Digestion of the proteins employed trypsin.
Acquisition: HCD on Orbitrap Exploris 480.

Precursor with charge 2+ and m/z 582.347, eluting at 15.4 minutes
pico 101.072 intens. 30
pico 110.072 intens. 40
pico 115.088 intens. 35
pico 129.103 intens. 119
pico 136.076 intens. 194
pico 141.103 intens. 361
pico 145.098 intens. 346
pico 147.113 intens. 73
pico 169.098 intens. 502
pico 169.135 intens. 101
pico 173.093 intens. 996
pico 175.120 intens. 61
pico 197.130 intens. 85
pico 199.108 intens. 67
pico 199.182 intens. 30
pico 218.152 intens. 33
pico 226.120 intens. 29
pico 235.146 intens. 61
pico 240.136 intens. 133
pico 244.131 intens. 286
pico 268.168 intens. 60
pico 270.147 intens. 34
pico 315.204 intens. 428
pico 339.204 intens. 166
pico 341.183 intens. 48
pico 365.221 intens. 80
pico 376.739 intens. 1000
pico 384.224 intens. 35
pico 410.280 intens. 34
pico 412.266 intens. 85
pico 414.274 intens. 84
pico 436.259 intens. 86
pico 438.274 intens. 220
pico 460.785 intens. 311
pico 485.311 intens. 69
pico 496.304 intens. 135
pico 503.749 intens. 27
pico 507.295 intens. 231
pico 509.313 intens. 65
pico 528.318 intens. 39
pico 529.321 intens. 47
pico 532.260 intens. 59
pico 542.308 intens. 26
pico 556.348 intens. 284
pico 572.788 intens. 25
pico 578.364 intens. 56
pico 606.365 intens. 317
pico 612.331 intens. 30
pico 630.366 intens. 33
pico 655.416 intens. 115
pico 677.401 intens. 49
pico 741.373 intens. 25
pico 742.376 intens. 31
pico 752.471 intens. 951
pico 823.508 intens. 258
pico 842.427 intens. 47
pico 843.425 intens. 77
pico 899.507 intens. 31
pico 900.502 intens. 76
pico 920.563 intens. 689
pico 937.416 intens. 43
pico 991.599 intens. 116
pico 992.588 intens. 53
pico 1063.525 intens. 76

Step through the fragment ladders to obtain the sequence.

The 2+ precursor ion, m/z 582.347, has neutral mass 1162.679 Da.

y ions in order from the C-terminus, measured from water plus a proton (19.018):
y1 147.113: +128.095 = K
y2 218.152: +71.039 = A
y3 315.204: +97.052 = P
y4 414.274: +99.070 = V
y5 485.311: +71.037 = A
y6 556.348: +71.037 = A
y7 655.416: +99.068 = V
y8 752.471: +97.055 = P
y9 823.508: +71.037 = A
y10 920.563: +97.055 = P
y11 991.599: +71.036 = A
Spacing between the final y ion and MH+: 172.09 = a gap (could be A + T, in either order)

b series, reading in from the N-terminus, initial value a proton (1.007):
b2 173.093: +172.086 = a gap (could be A + T, in either order)
b3 244.131: +71.038 = A
b4 341.183: +97.052 = P

So far the sequence reads {172.086}APAPVAAVPAK, with masses in place of the unread parts.

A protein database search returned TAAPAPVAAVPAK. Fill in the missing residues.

TA weighs 172.085, for the gap of 172.086.
Total: 1162.671 Da calculated, 1162.679 Da from the precursor.

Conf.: 0.99
Matched peaks:
y1+ 147.11
y2+ 218.15
y3+ 315.20
y4+ 414.27
y5+ 485.31
y6+ 556.35
y7+ 655.42
y8+ 752.47
y8++ 376.74
y9+ 823.51
y10+ 920.56
y10++ 460.79
y11+ 991.60
y11++ 496.30
b2+ 173.09
b3+ 244.13
b4+ 341.18
y1-H2O+ 129.10
b3-H2O+ 226.12
a2+ 145.10
internal-AP-CO 141.10
internal-AP 169.10
internal-PV-CO 169.14
internal-PV 197.13
internal-AAP 240.14
internal-APV 268.17
internal-APVA 339.20
internal-PAPV 365.22
internal-PAPVA 436.26
internal-PVAAV 438.27
internal-PAPVAA 507.30